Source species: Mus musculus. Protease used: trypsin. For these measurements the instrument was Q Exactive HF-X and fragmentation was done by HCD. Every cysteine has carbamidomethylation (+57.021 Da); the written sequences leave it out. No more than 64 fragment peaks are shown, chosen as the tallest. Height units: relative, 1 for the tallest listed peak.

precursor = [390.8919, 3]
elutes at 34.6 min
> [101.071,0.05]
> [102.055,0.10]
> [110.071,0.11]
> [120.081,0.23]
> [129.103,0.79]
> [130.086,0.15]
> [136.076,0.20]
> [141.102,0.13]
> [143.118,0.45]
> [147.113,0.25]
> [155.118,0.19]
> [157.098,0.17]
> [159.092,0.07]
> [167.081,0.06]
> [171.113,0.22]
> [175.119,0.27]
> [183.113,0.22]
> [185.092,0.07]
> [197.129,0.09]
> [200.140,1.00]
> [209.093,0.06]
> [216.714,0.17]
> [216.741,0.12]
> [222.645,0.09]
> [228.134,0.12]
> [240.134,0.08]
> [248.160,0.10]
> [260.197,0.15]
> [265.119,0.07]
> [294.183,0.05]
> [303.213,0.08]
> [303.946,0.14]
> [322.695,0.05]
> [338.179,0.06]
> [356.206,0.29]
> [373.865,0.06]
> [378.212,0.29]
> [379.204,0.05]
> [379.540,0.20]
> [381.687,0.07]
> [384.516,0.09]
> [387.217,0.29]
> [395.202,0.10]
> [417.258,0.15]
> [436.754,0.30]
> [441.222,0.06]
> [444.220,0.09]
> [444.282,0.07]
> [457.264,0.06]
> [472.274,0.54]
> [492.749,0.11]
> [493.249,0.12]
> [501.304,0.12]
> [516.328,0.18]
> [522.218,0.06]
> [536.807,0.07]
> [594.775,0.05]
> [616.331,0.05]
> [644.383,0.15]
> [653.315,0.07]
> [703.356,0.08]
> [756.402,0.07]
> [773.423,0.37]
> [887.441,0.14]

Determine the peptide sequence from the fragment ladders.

With a charge of 3+, the precursor at m/z 390.8919 amounts to 1169.654 Da as a neutral molecule.

y ladder, read from the C-terminal end, beginning with water plus a proton (19.018):
y1 175.119: +156.101 = R
y2 303.213: +128.094 = K
y3 417.258: +114.045 = N
y4 516.328: +99.070 = V
y5 644.383: +128.055 = Q
y6 773.423: +129.040 = E
Intact peptide (MH+) less the final y ion: 397.24 = unidentified residues

What the steps support is <397.24>EQVNKR; they leave the rest open.

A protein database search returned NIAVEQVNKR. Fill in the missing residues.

397.24 = NIAV (calculated 397.233)
Its calculated mass is 1169.652 Da, and the precursor gives 1169.654.

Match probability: 0.99
Assignments:
| m/z | ion |
|---|---|
| 101.071 | imm. Q |
| 102.055 | imm. E |
| 175.119 | y1 |
| 200.140 | a2 |
| 228.134 | b2 |
| 303.213 | y2 |
| 322.695 | y5^2 |
| 378.212 | y6-H2O^2 |
| 387.217 | y6^2 |
| 417.258 | y3 |
| 436.754 | y7^2 |
| 472.274 | y8^2 |
| 516.328 | y4 |
| 644.383 | y5 |
| 756.402 | y6-NH3 |
| 773.423 | y6 |